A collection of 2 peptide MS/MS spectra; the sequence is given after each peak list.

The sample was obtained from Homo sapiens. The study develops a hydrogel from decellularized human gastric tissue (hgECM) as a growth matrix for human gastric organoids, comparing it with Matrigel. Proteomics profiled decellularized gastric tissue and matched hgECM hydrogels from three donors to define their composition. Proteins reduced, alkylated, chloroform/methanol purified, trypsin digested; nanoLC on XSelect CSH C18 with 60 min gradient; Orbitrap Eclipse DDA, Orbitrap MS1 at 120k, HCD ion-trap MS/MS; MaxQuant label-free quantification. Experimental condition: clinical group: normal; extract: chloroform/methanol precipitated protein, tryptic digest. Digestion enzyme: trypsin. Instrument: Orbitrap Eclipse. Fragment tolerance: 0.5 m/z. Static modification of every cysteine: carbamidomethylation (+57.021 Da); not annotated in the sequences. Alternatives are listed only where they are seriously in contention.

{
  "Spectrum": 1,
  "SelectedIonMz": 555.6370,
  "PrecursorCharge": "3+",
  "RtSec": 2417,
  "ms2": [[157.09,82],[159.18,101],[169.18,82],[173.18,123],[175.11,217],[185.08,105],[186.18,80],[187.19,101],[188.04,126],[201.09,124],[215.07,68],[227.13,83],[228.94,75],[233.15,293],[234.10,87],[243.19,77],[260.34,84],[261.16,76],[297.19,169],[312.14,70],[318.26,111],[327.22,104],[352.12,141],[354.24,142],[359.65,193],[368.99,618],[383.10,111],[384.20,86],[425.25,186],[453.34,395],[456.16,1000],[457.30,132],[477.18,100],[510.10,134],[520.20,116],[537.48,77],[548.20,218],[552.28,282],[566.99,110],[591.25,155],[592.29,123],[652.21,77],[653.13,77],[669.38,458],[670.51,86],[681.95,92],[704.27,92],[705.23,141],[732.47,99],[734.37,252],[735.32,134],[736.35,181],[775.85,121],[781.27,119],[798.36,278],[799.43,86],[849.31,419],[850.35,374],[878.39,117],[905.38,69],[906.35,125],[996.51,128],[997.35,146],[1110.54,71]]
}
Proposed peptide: PAQGVVTTLENVSPPR, 90%; or DTALETALNAKAYKR, 5%
More than one sequence is compatible with the scan.
PTMs: none; Residues the ladder does not order: P1-A2, T7-L9
Fragment annotation (top candidate): y1-H2O 157.09; b2 169.18; y1 175.11; y3(2+) 185.08; y4(2+) 228.94; b3 297.19; b4 354.24; b8-H2O(2+) or y3 368.99; a5 or b9-H2O(2+) 425.25; b5 453.34; y4 or y8(2+) 456.16; b6 552.28; y6 669.38; y6+i 670.51; b8-H2O 736.35; y7 798.36; y7+i 799.43; b10 996.51; b11 1110.54

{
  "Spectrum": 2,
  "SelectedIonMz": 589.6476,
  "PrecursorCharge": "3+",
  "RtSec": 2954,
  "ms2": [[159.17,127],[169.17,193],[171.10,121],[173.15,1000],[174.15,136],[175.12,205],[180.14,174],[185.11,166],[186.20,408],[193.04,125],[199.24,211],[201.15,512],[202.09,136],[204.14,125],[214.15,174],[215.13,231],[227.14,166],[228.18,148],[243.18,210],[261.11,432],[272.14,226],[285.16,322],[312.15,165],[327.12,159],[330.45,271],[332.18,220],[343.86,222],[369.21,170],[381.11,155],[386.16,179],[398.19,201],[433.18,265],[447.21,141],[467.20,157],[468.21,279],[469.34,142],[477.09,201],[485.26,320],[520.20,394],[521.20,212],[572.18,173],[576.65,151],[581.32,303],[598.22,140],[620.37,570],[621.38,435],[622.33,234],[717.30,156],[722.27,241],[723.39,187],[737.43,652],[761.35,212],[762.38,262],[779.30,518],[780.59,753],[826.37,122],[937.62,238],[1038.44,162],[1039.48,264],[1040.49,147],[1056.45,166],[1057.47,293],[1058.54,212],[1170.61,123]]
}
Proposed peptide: SLANVILGGYGTTSTAGGK, 90%; or GDAHPLHHDTAILLTR, 5%
More than one sequence is compatible with the scan.
PTMs: none; Residues the ladder does not order: S1-L2, G8-Y10, G18-K19
Fragment annotation (top candidate): a2 173.15; b2 201.15; y2 204.14; y3-H2O or b5(2+) 243.18; y3 261.11; b3 272.14; y4 332.18; b4 386.16; y5 433.18; b5-H2O 467.20; b5-NH3 468.21; b5 485.26; y6 520.20; b6-NH3 581.32; b6 598.22; y8 722.27; y9-H2O 761.35; y9 779.30; y12-H2O 1038.44; y12 1056.45